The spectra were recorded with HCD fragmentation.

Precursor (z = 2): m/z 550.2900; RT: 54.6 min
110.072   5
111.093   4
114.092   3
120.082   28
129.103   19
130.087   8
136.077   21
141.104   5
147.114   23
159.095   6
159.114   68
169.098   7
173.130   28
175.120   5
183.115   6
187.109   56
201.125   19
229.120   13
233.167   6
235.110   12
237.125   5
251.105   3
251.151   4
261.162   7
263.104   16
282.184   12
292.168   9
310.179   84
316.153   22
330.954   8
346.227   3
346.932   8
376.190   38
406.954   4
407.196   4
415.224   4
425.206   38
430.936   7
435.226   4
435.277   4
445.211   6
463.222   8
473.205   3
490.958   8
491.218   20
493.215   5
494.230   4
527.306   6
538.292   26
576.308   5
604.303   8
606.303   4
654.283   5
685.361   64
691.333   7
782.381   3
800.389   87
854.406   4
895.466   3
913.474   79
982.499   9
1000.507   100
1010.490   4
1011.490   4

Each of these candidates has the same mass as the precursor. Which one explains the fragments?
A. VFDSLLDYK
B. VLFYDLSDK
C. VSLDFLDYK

Final answer: C, VSLDFLDYK. Series b and y, matched ions: 5 for A, 2 for B and 10 for C.

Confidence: 99%
Interpreted peaks:
- 147.114: y1
- 310.179: y2
- 425.206: y3
- 538.292: y4
- 685.361: y5
- 800.389: y6
- 913.474: y7
- 1000.507: y8
- 187.109: b2
- 415.224: b4
- 129.103: y1-H2O
- 130.087: y1-NH3
- 292.168: y2-H2O
- 407.196: y3-H2O
- 782.381: y6-H2O
- 895.466: y7-H2O
- 982.499: y8-H2O
- 169.098: b2-H2O
- 282.184: b3-H2O
- 159.114: a2
- 173.130: SL-CO internal
- 183.115: SL-H2O internal
- 201.125: SL internal
- 229.120: LD internal
- 233.167: FL-CO internal
- 235.110: DF-CO internal
- 261.162: FL internal
- 263.104: DF internal
- 316.153: SLD internal
- 376.190: LDF internal
- 463.222: SLDF internal
- 491.218: DFLD internal
- 120.082: imm F
- 136.077: imm Y